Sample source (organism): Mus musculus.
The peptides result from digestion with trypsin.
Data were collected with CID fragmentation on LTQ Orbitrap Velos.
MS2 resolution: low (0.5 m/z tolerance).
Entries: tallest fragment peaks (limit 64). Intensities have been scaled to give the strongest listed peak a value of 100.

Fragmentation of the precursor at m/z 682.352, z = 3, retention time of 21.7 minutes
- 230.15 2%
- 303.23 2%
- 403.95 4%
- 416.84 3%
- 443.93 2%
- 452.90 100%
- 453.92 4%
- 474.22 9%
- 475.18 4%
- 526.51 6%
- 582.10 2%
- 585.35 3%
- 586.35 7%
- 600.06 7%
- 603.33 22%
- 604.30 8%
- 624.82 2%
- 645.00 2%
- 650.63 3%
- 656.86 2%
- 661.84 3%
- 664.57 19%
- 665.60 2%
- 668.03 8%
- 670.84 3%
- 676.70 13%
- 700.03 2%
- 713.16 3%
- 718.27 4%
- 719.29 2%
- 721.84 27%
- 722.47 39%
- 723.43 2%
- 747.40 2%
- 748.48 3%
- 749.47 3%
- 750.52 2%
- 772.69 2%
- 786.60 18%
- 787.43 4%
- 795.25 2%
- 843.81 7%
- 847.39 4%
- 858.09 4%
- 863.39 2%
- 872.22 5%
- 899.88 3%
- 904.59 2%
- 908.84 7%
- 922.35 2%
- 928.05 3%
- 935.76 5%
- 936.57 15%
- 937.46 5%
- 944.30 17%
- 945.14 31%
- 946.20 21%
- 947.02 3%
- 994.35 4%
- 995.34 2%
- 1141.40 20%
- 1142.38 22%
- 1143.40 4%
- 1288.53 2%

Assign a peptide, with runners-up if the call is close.
[TMT6plex]-TK[TMT6plex]TDFFEDENGQR (0.99)

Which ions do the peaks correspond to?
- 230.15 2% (?)
- 303.23 2% (?)
- 403.95 4% (?)
- 416.84 3% (?)
- 443.93 2% (?)
- 452.90 100% (b4(2+))
- 453.92 4% (?)
- 474.22 9% (y4)
- 475.18 4% (y4 iso1)
- 526.51 6% (b5(2+))
- 582.10 2% (?)
- 585.35 3% (y5-H2O)
- 586.35 7% (?)
- 600.06 7% (b6(2+))
- 603.33 22% (y5)
- 604.30 8% (y5 iso1)
- 624.82 2% (?)
- 645.00 2% (?)
- 650.63 3% (?)
- 656.86 2% (?)
- 661.84 3% (?)
- 664.57 19% (b7(2+))
- 665.60 2% (?)
- 668.03 8% (?)
- 670.84 3% (?)
- 676.70 13% (precursor-H2O(3+))
- 700.03 2% (?)
- 713.16 3% (?)
- 718.27 4% (y6)
- 719.29 2% (y6 iso1)
- 721.84 27% (b8(2+))
- 722.47 39% (?)
- 723.43 2% (?)
- 747.40 2% (?)
- 748.48 3% (?)
- 749.47 3% (?)
- 750.52 2% (?)
- 772.69 2% (?)
- 786.60 18% (b9(2+))
- 787.43 4% (?)
- 795.25 2% (?)
- 843.81 7% (?)
- 847.39 4% (y7)
- 858.09 4% (y12(2+))
- 863.39 2% (?)
- 872.22 5% (?)
- 899.88 3% (?)
- 904.59 2% (b4)
- 908.84 7% (?)
- 922.35 2% (?)
- 928.05 3% (?)
- 935.76 5% (?)
- 936.57 15% (?)
- 937.46 5% (?)
- 944.30 17% (?)
- 945.14 31% (?)
- 946.20 21% (?)
- 947.02 3% (?)
- 994.35 4% (y8)
- 995.34 2% (y8 iso1)
- 1141.40 20% (y9)
- 1142.38 22% (?)
- 1143.40 4% (?)
- 1288.53 2% (?)

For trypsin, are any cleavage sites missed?
The chain stayed uncut after K2, which makes 1.

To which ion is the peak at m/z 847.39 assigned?
The peak at m/z 847.39 comes from y7, that is, the last 7 residues (EDENGQR), charge 1+.

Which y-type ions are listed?
y4, y5, y6, y7, y8, y9 and y12.

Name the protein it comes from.
Fatty acid CoA ligase Acsl3 (Acsl3, Q9CZW4), residues 546 to 558.